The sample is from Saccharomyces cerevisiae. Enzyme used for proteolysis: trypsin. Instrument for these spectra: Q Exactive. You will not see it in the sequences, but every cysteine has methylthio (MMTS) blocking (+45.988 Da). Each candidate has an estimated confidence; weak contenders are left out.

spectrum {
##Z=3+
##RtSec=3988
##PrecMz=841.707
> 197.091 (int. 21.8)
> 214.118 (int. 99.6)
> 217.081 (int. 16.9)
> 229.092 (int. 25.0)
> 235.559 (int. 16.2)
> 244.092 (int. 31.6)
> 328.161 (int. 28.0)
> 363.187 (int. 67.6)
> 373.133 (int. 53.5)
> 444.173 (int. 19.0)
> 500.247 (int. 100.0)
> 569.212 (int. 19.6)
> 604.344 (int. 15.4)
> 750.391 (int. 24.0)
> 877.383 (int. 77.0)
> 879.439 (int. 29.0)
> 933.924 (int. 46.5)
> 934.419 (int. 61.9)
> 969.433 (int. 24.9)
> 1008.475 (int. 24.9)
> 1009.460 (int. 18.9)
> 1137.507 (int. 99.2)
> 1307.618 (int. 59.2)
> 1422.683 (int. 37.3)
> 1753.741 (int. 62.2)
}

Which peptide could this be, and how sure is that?
VNNEEAISEDDGIEEEHIHSEK (confidence 99%)

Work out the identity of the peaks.
ion	m/z
b2-NH3	197.091
b2	214.118
internal SE	217.081
internal NN	229.092
internal NE	244.092
b3	328.161
y3	363.187
internal NEE	373.133
internal NEEA	444.173
y4	500.247
b5-NH3	569.212
y6	750.391
y15^2+	877.383
y7	879.439
y16^2+	933.924
y16^2+ iso1	934.419
y17^2+	969.433
y8	1008.475
y9	1137.507
y11	1307.618
y15	1753.741

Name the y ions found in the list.
y3, y4, y6, y7, y8, y9, y11, y15, y16 and y17.

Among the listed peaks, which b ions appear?
b2 and b3.

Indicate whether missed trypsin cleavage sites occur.
Zero.

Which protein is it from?
ARF guanine-nucleotide exchange factor 2 (GEA2, P39993), residues 277 to 298.